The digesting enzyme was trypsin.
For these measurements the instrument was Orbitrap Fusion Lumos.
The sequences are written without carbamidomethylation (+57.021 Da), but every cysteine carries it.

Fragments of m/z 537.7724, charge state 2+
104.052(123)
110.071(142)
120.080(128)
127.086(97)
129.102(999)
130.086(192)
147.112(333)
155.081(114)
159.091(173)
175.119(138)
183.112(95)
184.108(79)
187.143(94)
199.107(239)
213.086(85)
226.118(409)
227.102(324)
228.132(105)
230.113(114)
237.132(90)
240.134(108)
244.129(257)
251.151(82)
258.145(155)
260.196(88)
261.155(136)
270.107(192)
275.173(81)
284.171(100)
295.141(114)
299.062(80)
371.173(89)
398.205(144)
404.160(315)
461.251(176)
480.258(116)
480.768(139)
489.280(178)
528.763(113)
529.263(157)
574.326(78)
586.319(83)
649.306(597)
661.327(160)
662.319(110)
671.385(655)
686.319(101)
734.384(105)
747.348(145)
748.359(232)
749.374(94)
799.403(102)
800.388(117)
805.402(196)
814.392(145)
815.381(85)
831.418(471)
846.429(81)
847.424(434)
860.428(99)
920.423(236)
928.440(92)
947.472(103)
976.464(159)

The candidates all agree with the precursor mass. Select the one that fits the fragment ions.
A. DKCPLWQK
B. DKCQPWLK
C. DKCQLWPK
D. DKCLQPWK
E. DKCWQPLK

Answer: A
Matched b and y ions per candidate: 11 for A, 8 for B, 7 for C, 7 for D and 8 for E.

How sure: secure, 99%
Labelled peaks: [(129.102, "y1-18"), (130.086, "y1-17"), (147.112, "y1"), (159.091, "imm(W)"), (226.118, "b2-18"), (227.102, "b2-17"), (244.129, "b2"), (258.145, "y2-17"), (275.173, "y2"), (371.173, "internal CPL"), (404.160, "b3"), (461.251, "y3"), (480.258, "y7^2+"), (528.763, "prec-18^2+"), (529.263, "prec-17^2+"), (574.326, "y4"), (671.385, "y5"), (800.388, "b6"), (814.392, "y6-17"), (831.418, "y6"), (928.440, "b7")]
Probably co-isolated: GPDGVCLSGGR, charge 2, m/z 537.75; its peaks: b2 155.081, y1 175.119, b3 270.107, y5 489.280, y6 649.306, y8 805.402, y9 920.423